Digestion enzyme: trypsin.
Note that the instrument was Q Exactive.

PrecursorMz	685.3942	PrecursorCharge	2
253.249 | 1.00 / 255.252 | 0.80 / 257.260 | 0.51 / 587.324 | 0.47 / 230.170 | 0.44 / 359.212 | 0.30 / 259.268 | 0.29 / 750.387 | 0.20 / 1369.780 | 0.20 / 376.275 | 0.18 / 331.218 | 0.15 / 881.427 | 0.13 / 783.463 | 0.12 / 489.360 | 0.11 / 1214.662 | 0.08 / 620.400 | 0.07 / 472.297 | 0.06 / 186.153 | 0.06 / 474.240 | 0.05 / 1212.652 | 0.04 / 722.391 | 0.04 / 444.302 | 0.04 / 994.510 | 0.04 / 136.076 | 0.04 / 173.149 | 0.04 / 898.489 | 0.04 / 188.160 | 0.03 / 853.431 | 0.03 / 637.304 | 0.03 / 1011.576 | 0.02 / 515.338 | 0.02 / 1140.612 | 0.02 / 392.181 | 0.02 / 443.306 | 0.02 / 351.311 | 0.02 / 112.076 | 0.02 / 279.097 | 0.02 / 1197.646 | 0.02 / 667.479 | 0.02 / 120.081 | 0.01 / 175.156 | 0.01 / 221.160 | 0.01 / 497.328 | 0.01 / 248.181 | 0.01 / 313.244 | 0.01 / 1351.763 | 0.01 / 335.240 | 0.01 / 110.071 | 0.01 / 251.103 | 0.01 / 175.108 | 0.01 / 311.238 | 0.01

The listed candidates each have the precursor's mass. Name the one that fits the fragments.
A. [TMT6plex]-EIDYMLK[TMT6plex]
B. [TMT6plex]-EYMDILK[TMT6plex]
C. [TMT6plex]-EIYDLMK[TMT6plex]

[TMT6plex]-EIDYMLK[TMT6plex], choice A.

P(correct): 99%
Fragment assignments: imm(Y) at 136.076, intact tag at 230.170, a1 at 331.218, b1 at 359.212, y1 at 376.275, internal IDY at 392.181, a2 at 444.302, b2 at 472.297, y2 at 489.360, b3 at 587.324, y3 at 620.400, a4 at 722.391, b4 at 750.387, y4 at 783.463, a5 at 853.431, b5 at 881.427, y5 at 898.489, b6 at 994.510, y6 at 1011.576, prec at 1369.780